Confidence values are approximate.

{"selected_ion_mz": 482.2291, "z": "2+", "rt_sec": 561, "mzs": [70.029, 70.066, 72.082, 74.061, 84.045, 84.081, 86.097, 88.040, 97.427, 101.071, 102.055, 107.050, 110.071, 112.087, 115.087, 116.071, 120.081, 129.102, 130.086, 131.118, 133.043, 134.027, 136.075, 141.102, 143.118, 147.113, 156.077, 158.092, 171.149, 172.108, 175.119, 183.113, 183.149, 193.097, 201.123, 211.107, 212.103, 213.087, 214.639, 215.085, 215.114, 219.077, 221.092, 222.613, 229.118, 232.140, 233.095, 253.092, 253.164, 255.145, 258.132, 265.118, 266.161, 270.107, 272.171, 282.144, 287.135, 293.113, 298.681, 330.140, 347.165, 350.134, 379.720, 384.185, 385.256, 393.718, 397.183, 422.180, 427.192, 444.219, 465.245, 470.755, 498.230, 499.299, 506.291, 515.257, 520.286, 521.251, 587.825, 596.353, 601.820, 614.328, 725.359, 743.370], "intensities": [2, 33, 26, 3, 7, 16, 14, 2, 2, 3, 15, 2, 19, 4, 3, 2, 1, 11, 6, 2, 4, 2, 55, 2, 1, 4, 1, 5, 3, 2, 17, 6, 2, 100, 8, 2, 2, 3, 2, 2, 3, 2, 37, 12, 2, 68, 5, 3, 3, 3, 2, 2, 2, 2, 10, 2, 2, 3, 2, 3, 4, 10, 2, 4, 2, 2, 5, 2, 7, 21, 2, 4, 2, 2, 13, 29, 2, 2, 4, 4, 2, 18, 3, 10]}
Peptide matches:
  GYEVAPDGR (confidence 0.99)
PTMs: none
Formula: C41H62N12O15
Monoisotopic mass: 962.4458 Da
Bonds covered: 7 of 8
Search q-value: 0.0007
Protein: Fibrillin-1 (FBN1, P35555)
Position in protein: 1961-1969
Termini: one end was not made by the enzyme
Stretches of unproven order: G1-Y2
Explained peaks:
immonium P: 70.066
immonium V: 72.082
immonium E-18: 84.045
immonium D: 88.040
immonium E: 102.055
immonium R-17: 112.087
immonium Y: 136.075
y1-17: 158.092
y1: 175.119
a2: 193.097
EV-28 internal: 201.123
EV-18 internal: 211.107
PD internal: 213.087
y2-17: 215.114
b2: 221.092
y4^2: 222.613
EV internal: 229.118
y2: 232.140
y5^2: 258.132
YE-28 internal: 265.118
PDG internal: 270.107
YE internal: 293.113
y3-17: 330.140
y3: 347.165
b3: 350.134
y4-17: 427.192
y4: 444.219
y5-17: 498.230
y5: 515.257
y6: 614.328
y7-18: 725.359
y7: 743.370

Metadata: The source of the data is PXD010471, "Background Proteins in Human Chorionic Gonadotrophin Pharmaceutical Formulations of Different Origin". Sample source (organism): Homo sapiens. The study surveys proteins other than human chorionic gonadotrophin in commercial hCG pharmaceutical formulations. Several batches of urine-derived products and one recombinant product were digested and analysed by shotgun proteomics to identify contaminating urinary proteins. The peptides come from proteins digested with trypsin. The spectra come from Q Exactive, and fragmentation was by HCD.